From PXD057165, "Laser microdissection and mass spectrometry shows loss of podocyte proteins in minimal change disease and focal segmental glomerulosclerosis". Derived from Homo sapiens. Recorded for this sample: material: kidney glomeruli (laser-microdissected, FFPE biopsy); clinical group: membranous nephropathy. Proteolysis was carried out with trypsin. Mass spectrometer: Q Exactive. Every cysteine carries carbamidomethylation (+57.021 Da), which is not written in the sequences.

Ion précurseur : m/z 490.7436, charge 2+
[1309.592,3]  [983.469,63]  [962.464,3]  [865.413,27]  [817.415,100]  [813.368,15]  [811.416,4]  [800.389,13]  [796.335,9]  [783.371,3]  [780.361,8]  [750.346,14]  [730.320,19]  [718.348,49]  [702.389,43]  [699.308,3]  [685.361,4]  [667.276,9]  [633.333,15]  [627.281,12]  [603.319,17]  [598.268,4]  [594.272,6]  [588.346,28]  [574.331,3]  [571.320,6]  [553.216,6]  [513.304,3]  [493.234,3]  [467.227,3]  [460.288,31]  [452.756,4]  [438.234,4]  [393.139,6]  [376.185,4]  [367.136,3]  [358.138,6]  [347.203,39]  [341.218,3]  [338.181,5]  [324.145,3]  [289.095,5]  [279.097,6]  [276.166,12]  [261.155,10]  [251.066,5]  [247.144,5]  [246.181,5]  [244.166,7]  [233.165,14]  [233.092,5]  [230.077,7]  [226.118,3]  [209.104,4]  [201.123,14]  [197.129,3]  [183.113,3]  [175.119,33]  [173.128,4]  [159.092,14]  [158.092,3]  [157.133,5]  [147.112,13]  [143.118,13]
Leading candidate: YN(deam)NQLATR
Probability correct: 99%
Lower-ranked matches: none
Calculated monoisotopic mass: 979.4723 Da | Error: +0.3 ppm | Backbone bonds with an ion: 7 of 7 | From protein: Integrin alpha-V (ITGAV, P06756) | Residues: 234-241 | Protein's organism: Homo sapiens
Explained peaks: y1 (175.119), y2 (276.166), y3 (347.203), y4 (460.288), y5 (588.346), y6 (702.389), y7 (817.415), b2 (279.097), b3 (393.139), y1-NH3 (158.092), y5-NH3 (571.320), y6-NH3 (685.361), y7-NH3 (800.389), N(deam)N internal (230.077), N(deam)NQ internal (358.138)